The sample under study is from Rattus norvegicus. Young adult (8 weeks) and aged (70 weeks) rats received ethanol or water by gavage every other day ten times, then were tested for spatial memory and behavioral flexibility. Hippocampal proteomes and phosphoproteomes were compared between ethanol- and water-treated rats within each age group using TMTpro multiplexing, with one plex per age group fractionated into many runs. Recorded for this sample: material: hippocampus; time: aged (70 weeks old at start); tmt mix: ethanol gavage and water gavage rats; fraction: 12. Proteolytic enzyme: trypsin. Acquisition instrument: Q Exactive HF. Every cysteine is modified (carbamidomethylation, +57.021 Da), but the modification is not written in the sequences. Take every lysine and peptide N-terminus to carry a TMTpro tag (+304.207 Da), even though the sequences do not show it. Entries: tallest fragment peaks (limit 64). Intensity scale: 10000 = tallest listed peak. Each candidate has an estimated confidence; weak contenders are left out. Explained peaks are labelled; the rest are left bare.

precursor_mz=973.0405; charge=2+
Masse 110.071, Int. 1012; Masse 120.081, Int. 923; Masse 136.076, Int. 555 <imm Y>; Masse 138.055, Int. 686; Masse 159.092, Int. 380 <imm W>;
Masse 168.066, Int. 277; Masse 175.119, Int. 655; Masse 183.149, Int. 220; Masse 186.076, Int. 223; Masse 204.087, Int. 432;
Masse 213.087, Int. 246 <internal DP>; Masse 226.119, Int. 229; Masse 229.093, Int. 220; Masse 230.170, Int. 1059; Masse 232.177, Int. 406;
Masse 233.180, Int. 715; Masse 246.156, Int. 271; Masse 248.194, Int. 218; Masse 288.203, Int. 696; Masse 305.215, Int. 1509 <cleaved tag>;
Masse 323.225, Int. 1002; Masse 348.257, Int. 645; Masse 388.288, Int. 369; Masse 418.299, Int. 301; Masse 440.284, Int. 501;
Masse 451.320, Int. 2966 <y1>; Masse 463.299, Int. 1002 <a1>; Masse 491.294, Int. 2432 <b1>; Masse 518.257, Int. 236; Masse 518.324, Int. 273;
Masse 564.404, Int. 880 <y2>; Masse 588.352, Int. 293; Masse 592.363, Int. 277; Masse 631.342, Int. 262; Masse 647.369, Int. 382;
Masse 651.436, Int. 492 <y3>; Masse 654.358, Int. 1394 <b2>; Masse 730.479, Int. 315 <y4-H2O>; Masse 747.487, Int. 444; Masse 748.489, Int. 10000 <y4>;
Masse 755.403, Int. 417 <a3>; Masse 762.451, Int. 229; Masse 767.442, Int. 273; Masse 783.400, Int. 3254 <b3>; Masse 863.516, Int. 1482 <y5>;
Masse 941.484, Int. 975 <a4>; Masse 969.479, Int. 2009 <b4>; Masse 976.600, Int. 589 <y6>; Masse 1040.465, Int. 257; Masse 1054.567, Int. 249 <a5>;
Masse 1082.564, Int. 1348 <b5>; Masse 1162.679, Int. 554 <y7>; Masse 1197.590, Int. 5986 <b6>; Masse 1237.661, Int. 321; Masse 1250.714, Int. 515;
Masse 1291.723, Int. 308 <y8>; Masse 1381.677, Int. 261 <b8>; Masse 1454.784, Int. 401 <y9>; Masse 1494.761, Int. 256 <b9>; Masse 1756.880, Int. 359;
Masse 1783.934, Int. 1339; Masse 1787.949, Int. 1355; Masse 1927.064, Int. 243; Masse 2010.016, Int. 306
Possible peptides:
1. WYEWLDPSIK	99%
PTMs: only the fixed ones
Theoretical neutral mass: 1944.0642 Da
Intensity explained: 69%
Cleavages seen: 9 of 9
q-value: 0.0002
Observed mass: 1944.066 Da
Residues the ladder does not order: none